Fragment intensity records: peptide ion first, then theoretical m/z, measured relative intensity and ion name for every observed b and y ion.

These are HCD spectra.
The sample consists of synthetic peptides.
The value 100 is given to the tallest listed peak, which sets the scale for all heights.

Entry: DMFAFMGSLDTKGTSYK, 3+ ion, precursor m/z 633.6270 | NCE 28
147.113 7 y1
247.075 54 b2
310.176 3 y2
392.714 3 y7^2
394.143 28 b3
397.208 4 y3
450.227 2 y8^2
465.180 12 b4
498.256 2 y4
506.769 3 y9^2
550.285 8 y10^2
555.277 11 y5
578.796 45 y11^2
612.249 2 b5
644.316 68 y12^2
683.372 4 y6
717.850 100 y13^2
753.369 88 y14^2
784.420 11 y7
826.903 87 y15^2
899.447 15 y8
1012.531 8 y9
1099.563 8 y10
1156.584 29 y11
1287.625 9 y12
1344.596 1 b12
1434.693 2 y13

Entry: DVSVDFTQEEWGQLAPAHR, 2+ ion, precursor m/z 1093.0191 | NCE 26
175.119 13 y1
215.103 3 b2
302.135 8 b3
312.178 7 y2
480.268 100 y4
516.230 5 b5
551.305 31 y5
663.298 6 b6
664.389 14 y6
761.873 2 y13^2
764.346 3 b7
792.448 8 y7
835.408 29 y14^2
849.469 24 y8
892.405 2 b8
892.921 15 y15^2
942.455 11 y16^2
985.971 17 y17^2
1021.447 8 b9
1035.548 32 y9
1150.490 9 b10
1164.591 16 y10
1293.633 13 y11
1336.569 6 b11
1421.692 9 y12
1522.740 10 y13
1634.733 6 b14
1669.808 2 y14
1705.770 5 b15
1784.835 2 y15

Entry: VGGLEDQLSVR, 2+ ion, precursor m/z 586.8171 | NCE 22
157.097 14 b2
175.119 16 y1
214.119 22 b3
274.187 12 y2
327.203 25 b4
361.219 42 y3
423.719 4 y7^2
456.245 19 b5
474.303 24 y4
480.261 11 y8^2
508.772 30 y9^2
537.283 37 y10^2
571.272 10 b6
602.362 22 y5
699.331 7 b7
717.389 66 y6
812.415 12 b8
846.432 100 y7
899.447 3 b9
959.516 8 y8
998.515 4 b10
1016.537 22 y9
1073.559 35 y10

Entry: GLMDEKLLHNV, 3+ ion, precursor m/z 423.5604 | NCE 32
118.086 25 y1
171.113 53 b2
232.129 42 y2
369.188 100 y3
426.751 15 y7^2
482.272 41 y4
484.264 22 y8^2
549.784 40 y9^2
595.356 44 y5
723.451 31 y6
967.521 42 y8

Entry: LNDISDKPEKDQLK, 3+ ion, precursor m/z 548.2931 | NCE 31
147.113 19 y1
228.134 23 b2
260.197 4 y2
343.161 29 b3
388.255 5 y3
429.240 9 y7^2
493.287 23 y8^2
594.317 66 y10^2
650.859 45 y11^2
692.341 8 b12^2
708.372 100 y12^2
765.394 89 y13^2
857.473 26 y7